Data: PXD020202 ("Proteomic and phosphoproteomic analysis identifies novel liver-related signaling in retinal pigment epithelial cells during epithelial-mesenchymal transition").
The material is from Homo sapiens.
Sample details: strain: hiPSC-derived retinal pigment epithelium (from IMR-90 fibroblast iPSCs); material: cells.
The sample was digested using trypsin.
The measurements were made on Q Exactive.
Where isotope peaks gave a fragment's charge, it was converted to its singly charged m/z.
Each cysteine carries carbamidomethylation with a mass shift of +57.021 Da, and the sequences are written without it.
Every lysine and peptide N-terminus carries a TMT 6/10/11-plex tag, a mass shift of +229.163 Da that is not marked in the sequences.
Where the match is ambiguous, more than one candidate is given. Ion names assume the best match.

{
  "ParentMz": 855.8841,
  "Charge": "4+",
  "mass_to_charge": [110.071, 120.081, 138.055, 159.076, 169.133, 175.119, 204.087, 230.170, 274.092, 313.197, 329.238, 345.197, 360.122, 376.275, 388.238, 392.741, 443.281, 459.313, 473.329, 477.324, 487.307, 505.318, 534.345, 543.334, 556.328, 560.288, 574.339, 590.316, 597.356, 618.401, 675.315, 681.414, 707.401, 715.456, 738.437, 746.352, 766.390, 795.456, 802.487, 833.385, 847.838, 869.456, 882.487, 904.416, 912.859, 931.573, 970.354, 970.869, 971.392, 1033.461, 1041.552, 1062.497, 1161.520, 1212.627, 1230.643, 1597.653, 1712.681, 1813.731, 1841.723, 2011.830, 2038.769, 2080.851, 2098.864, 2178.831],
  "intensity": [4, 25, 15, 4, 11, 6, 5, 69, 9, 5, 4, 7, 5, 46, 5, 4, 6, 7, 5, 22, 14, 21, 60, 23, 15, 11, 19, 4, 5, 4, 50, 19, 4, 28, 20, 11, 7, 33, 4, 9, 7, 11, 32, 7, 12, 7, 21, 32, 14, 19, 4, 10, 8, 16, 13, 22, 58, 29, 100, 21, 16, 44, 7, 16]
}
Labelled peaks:
m/z 376.275: y1 +K
m/z 477.324: y2 +T
m/z 534.345: y3 +G
m/z 681.414: y4 +F
m/z 738.437: y5 +G
m/z 795.456: y6 +G
m/z 882.487: y7 +S
m/z 345.197: b1 +D
m/z 560.288: b3 +SQ
m/z 675.315: b4 +D
m/z 746.352: b5 +A
m/z 833.385: b6 +S
m/z 904.416: b7 +A
m/z 1033.461: b8 +E
m/z 1161.520: b9 +Q
m/z 970.354: b15^2
m/z 2038.769: b16 +V
m/z 459.313: y2-H2O
m/z 1597.653: b13-H3PO4
m/z 1712.681: b14-H3PO4
m/z 1841.723: b15-H3PO4
m/z 2011.830: b17-H3PO4
m/z 2098.864: b18-H3PO4
m/z 2178.831: b18-H2O
m/z 159.076: internal AS
m/z 110.071: imm(H)
m/z 120.081: imm(F)
m/z 230.170: intact tag
Peptide matches:
- DSQDASAEQS[Phospho]DHDDEVASLASASGGFGTK [0.99]
Modified residues: phosphorylation on S10 | Elemental formula: C131[13C]8H217N36[15N]2O60P | Monoisotopic mass: 3419.5044 Da | Mass error: +0.8 ppm | Matched intensity: 63% | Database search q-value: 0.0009 | From protein: Enhancer of mRNA-decapping protein 4 (EDC4, Q6P2E9) | Order not shown by the fragments: S2-Q3, S10-E15, A17-A22